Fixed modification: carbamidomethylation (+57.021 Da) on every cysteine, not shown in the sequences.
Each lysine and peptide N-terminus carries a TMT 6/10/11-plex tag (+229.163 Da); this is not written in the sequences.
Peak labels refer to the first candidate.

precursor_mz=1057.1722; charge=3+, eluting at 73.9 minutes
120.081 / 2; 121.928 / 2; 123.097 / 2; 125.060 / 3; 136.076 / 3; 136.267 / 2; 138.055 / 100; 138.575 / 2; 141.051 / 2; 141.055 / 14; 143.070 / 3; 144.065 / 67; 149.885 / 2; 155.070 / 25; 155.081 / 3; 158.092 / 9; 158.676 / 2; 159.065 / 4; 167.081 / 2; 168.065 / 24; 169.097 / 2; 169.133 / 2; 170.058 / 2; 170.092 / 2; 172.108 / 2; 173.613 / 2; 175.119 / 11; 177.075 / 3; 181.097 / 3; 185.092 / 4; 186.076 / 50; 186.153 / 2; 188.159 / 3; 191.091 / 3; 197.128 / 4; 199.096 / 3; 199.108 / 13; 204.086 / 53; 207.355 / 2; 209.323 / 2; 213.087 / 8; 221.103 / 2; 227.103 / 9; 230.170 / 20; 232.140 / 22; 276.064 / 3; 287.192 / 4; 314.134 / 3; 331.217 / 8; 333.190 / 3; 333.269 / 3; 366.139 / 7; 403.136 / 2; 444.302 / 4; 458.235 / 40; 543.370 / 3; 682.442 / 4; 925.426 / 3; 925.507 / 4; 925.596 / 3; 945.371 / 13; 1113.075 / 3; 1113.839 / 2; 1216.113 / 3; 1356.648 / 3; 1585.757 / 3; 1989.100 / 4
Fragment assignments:
immonium Y: 136.076
y1-NH3: 158.092
y1: 175.119
y3++: 181.097
whole tag: 230.170
y2: 232.140
PSE internal: 314.134
b1: 331.217
b2: 444.302
y4: 458.235
b3: 543.370
b4-NH3: 682.442
y8: 945.371
b18++: 1113.075
b22++: 1356.648
Likeliest peptide: TLVRPSEHALVDNDGLYDPDCDPEGR
P(correct): 0.90
Could also be: none close
Modified residues: only the fixed ones
Theoretical neutral mass: 3168.4985 Da
Bonds covered: 8 of 25
Protein: Tumor-associated calcium signal transducer 2 (TACSTD2, P09758)
Protein positions: 88-113
Observed mass: 3168.495 Da

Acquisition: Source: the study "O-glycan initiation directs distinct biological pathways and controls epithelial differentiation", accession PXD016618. The sample was taken from Homo sapiens. Sample conditions: run type: fraction series; strain: HaCaT; material: keratinocyte cell line; extract: Jacalin lectin enriched desialylated O-glycopeptides; method: TMT10plex, Orbitrap Fusion, HCD/ETD; mixed conditions: wild type, GALNT1 knockout, GALNT2 knockout, GALNT3 knockout (three clones each); fraction: high pH fraction 2. enzyme=trypsin.